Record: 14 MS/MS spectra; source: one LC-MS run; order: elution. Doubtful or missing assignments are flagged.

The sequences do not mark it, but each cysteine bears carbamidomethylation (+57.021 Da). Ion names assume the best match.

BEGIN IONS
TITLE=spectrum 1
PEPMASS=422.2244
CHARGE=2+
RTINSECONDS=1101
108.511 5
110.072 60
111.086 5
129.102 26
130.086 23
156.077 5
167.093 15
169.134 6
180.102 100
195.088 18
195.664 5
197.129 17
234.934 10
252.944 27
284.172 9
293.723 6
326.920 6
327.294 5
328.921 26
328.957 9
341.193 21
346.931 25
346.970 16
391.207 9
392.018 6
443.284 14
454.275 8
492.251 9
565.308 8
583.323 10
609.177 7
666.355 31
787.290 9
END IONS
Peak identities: -
Sequence: not identified

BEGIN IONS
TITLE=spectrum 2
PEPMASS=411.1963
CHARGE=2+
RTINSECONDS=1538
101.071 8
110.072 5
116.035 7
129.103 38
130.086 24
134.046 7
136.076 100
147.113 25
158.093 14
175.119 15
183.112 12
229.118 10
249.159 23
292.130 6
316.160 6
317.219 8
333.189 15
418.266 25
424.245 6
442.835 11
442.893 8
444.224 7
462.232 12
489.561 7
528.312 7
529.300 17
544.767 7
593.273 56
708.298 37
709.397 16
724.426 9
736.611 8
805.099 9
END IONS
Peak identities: 175.119 [y1], 333.189 [y3], 462.232 [y4], 593.273 [y5], 708.298 [y6], 229.118 [b2], 158.093 [y1-17], 316.160 [y3-17], 444.224 [y4-18]
Sequence: IDMETGR
Confidence: very likely

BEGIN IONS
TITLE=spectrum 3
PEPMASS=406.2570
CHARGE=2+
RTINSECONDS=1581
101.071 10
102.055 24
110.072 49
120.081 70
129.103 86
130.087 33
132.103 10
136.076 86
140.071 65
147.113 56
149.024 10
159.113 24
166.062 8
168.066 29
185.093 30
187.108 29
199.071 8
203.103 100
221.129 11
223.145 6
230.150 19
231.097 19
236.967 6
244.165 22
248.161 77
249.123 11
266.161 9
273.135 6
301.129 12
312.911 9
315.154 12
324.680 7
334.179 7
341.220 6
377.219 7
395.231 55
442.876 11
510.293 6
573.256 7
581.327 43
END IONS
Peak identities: 147.113 [y1], 244.165 [y2], 341.220 [y3], 230.150 [b2], 129.103 [y1-18], 130.087 [y1-17], 101.071 [imm. Q]
Sequence: TKQLPPK
Confidence: toss-up

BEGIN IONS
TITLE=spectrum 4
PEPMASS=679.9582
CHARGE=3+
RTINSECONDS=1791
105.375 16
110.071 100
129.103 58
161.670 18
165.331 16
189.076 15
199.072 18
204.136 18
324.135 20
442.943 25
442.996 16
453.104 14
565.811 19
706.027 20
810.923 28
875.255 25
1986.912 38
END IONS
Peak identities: -
Sequence: no peptide assigned

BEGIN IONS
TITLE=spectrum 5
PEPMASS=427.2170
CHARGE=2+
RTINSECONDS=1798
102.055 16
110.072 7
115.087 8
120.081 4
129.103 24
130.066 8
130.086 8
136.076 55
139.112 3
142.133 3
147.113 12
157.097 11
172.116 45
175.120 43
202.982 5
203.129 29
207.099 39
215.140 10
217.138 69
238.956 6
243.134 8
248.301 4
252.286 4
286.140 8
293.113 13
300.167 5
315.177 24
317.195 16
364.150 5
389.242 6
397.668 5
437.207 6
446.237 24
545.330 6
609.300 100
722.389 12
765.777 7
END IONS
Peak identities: 175.120 [y1], 317.195 [y3], 446.237 [y4], 609.300 [y5], 722.389 [y6], 300.167 [y3-17], 217.138 [a2], 293.113 [YE internal], 364.150 [YEA internal], 102.055 [imm. E], 136.076 [imm. Y]
Sequence: MLYEAAR
Confidence: very likely

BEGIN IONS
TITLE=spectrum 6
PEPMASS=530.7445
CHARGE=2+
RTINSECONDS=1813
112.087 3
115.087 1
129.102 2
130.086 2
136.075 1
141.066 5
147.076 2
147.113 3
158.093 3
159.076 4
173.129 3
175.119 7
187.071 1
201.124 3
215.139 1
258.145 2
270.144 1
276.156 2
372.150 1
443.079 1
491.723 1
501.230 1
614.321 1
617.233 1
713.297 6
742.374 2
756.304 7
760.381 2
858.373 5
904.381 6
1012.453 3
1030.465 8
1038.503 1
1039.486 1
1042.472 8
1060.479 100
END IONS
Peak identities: -
Sequence: no peptide assigned

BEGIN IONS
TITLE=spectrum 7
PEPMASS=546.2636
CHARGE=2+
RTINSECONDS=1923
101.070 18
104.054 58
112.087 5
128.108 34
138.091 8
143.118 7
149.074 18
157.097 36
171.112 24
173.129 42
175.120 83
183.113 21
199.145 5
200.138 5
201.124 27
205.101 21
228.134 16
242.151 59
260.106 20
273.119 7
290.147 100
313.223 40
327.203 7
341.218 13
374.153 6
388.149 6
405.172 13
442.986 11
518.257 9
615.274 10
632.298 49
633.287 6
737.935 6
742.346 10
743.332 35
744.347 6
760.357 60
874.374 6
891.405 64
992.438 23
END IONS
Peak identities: -
Sequence: no reliable match

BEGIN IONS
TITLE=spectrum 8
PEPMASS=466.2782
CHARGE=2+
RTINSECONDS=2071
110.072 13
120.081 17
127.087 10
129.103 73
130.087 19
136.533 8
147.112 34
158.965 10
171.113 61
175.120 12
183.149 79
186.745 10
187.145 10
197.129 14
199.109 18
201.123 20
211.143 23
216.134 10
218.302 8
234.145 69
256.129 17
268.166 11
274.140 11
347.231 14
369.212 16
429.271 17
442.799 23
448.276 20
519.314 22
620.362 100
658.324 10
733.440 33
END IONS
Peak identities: -
Sequence: none found

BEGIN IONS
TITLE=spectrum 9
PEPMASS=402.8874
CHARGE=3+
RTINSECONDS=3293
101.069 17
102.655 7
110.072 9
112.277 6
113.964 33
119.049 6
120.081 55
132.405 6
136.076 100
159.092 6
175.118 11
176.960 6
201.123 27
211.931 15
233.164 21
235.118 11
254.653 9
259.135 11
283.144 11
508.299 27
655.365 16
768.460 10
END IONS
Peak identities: 175.118 [y1], 508.299 [y4], 254.653 [y4^2], 655.365 [y5], 768.460 [y6], 101.069 [a2], 235.118 [PH internal], 110.072 [imm. H], 120.081 [imm. F], 136.076 [imm. Y]
Sequence: GAYFLFPHVR
Confidence: likely

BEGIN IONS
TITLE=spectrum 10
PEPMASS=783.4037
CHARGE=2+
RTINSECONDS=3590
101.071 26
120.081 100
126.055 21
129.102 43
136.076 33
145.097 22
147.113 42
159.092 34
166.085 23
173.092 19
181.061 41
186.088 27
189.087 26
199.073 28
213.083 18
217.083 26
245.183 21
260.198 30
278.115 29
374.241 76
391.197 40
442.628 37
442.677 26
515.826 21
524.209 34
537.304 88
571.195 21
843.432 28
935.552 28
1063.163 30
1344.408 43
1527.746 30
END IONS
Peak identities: 147.113 [y1], 260.198 [y2], 374.241 [y3], 537.304 [y4], 217.083 [b2], 129.102 [y1-18], 199.073 [b2-18], 189.087 [a2], 391.197 [LYN internal], 101.071 [imm. Q], 136.076 [imm. Y], 159.092 [imm. W]
Sequence: ESGGQTAVWLYNLK
Confidence: very likely

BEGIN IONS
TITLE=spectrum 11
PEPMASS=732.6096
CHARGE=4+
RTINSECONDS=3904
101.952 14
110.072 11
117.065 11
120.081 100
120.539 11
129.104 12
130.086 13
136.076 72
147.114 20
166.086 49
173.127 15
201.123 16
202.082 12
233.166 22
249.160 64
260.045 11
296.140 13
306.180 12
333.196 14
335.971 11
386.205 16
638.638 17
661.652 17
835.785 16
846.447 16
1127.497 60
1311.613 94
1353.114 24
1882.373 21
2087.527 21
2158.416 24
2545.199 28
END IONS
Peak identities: 147.114 [y1], 333.196 [y2], 846.447 [y7], 1127.497 [b10], 1311.613 [b12], 129.104 [y1-18], 130.086 [y1-17], 249.160 [a2], 173.127 [VT-28 internal], 201.123 [VT internal], 386.205 [TVNA internal], 110.072 [imm. H], 120.081 [imm. F], 136.076 [imm. Y]
Sequence: YIDGAHFAHDLAVTVNANGDTGNIQWK
Confidence: toss-up

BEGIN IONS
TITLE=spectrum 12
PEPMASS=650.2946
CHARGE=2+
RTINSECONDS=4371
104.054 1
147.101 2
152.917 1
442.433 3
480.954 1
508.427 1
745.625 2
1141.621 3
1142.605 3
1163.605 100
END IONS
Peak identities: -
Sequence: no peptide assigned

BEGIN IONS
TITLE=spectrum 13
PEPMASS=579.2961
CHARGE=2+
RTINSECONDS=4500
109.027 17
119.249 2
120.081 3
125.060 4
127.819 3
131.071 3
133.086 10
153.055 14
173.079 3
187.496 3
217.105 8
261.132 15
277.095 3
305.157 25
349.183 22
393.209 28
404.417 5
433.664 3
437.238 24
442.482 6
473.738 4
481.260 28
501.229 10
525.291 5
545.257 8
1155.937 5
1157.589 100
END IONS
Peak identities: -
Sequence: unknown

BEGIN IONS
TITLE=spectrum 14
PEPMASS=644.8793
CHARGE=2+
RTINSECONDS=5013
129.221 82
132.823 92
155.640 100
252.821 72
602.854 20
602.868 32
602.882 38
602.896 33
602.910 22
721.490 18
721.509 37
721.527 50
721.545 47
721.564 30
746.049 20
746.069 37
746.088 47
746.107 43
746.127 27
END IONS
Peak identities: -
Sequence: no peptide assigned

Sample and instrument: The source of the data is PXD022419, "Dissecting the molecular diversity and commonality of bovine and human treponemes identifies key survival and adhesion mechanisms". Sample conditions: material: cell pellet. The enzyme used for digestion was trypsin. MS instrument: Q Exactive.